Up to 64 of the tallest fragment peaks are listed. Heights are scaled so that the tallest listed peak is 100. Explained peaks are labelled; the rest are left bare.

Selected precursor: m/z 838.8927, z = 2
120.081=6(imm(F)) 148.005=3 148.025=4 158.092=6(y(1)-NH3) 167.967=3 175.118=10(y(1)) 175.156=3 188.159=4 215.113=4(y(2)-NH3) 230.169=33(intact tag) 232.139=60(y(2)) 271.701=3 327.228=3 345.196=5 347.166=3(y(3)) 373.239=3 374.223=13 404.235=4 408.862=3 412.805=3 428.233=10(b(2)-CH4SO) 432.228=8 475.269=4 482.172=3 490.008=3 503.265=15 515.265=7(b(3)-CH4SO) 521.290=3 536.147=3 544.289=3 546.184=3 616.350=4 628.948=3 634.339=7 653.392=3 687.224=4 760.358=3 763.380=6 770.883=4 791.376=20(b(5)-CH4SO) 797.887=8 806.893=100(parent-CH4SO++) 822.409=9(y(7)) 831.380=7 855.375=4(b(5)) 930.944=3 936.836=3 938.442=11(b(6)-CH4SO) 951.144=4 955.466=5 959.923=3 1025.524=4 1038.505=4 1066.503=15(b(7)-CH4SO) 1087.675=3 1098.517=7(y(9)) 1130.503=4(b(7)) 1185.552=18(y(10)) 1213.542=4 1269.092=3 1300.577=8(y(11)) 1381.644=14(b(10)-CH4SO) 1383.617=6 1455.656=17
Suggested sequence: [+229.1629]-M[+15.9949]DSFEFQVTDGR, 99%
Modified residues: a TMT 6/10/11-plex tag on the N-terminus and oxidation on M1
Formula: C69[13C]4H110N17[15N]O25S
Calculated mass: 1675.7715 Da
Error: -0.4 ppm
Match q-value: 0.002
Protein: FRAS1-related extracellular matrix protein 2 (Frem2, Q6NVD0)
Position in protein: 1493-1504
Organism: Mus musculus
Neutral mass: 1675.771 Da
Order not shown by the fragments: F4-E5, F6-Q7, V8-T9

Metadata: The sample was sourced from Mus musculus. Organ cryosections UV-crosslinked (254 nm) or not, lysed, poly(A) RNPs captured on LNA2.T beads and RNase-eluted; SP3 digestion, TMT10plex labelling, high-pH fractionation; nano-LC C18 on Orbitrap Fusion Lumos, positive DDA. Sample conditions: strain: C57BL/6J; genotype: wild type. Cleaved with trypsin. MS used: Orbitrap Fusion Lumos.